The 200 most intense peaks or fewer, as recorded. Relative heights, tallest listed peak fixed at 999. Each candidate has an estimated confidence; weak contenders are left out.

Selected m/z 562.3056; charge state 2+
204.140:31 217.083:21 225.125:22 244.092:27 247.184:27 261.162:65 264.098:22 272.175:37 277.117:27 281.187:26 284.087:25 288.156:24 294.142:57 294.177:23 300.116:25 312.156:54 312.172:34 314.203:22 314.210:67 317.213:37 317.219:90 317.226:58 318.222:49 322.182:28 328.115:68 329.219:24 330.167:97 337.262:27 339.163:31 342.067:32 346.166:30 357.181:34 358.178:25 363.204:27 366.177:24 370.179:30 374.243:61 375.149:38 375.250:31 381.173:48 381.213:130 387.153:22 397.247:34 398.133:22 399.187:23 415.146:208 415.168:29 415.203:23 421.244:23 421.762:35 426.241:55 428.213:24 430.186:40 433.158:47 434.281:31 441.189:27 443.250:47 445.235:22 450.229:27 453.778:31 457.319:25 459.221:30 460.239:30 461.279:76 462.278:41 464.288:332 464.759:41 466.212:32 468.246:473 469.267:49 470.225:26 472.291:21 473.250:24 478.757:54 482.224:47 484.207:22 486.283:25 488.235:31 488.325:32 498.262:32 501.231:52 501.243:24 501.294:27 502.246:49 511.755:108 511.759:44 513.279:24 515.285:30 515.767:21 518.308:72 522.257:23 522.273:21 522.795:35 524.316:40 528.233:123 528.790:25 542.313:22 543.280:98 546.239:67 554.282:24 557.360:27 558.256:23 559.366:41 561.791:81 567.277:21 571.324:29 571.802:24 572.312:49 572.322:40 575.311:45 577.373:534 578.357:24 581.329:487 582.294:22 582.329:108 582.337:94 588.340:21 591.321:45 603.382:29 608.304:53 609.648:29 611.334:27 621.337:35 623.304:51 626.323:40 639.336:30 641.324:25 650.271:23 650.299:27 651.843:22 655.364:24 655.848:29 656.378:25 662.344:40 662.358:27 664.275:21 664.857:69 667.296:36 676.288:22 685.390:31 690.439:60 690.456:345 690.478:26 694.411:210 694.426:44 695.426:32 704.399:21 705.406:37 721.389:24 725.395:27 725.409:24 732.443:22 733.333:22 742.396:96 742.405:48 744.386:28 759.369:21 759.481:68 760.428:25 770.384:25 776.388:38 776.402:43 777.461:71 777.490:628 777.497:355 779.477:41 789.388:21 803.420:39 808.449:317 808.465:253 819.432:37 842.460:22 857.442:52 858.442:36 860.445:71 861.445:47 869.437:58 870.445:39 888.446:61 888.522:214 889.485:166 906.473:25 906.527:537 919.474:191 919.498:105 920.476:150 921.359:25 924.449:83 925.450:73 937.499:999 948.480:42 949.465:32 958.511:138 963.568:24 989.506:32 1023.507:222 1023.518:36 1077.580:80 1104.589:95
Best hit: SVENILSSFK
Confidence: very strong
Close rivals: none in contention
Chemical formula: C50H82N12O17
Monoisotopic mass: 1122.5921 Da
Mass error: +4.1 ppm
Matched intensity: 24%
Bonds covered: 7 of 9
Observed mass: 1122.597 Da
Peaks accounted for: 288.156 [a3]; 294.177 [y2]; 363.204 [y3-H2O]; 381.213 [y3]; 430.186 [b4]; 450.229 [y4-H2O]; 460.239 [y8-H2O^2]; 468.246 [y4]; 515.285 [a5]; 543.280 [b5]; 581.329 [y5]; 582.329 [y5+i]; 582.337 [y5+i]; 639.336 [b6-NH3]; 694.411 [y6]; 725.395 [b7-H2O]; 808.449 [y7]; 919.498 [y8-H2O]; 937.499 [y8]

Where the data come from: The sample analysed here came from Chryseobacterium nematophagum. The sample: material: culture supernatant (secreted proteins); genotype: wild type; time: overnight culture; extract: TCA precipitation. Digest: trypsin. For these measurements the instrument was timsTOF HT.